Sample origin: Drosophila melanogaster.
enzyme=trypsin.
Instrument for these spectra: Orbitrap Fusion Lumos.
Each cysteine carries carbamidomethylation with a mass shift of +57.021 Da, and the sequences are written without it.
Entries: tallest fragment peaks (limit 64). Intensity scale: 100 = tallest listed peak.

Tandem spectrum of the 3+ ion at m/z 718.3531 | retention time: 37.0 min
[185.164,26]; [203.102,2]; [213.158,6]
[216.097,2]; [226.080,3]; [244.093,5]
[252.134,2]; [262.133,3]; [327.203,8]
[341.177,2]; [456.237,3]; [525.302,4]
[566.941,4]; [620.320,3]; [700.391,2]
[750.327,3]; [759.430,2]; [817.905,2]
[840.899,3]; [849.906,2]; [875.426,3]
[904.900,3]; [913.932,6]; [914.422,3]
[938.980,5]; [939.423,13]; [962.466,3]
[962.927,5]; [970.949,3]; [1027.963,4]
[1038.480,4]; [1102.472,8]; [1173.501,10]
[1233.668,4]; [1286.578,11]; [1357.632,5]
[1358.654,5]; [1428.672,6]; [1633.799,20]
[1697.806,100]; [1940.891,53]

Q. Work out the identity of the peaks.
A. y5 = 620.320, y8 = 939.423, y9 = 1102.472, y10 = 1173.501, y11 = 1286.578, y12 = 1357.632, y13 = 1428.672, y16 = 1697.806, y17++ = 913.932, y18 = 1940.891, y18++ = 970.949, b2 = 213.158, b3 = 327.203, b4 = 456.237, y9-CH4SO = 1038.480, y16-CH4SO = 1633.799, y16-NH3++ = 840.899, a2 = 185.164, internal-NE-CO = 216.097, internal-NE-H2O = 226.080, internal-NE = 244.093, internal-PTAAAL = 525.302

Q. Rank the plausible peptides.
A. VINEPTAAALAYGM(ox)DKTEDK (confidence 0.99)

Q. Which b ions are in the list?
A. b2, b3 and b4.

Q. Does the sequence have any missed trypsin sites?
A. After K16; 1 in total.

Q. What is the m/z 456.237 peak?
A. Assignment for m/z 456.237: b4, i.e. the first 4 residues (VINE), charge 1+.

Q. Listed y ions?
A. y5, y8, y9, y10, y11, y12, y13, y16, y17 and y18.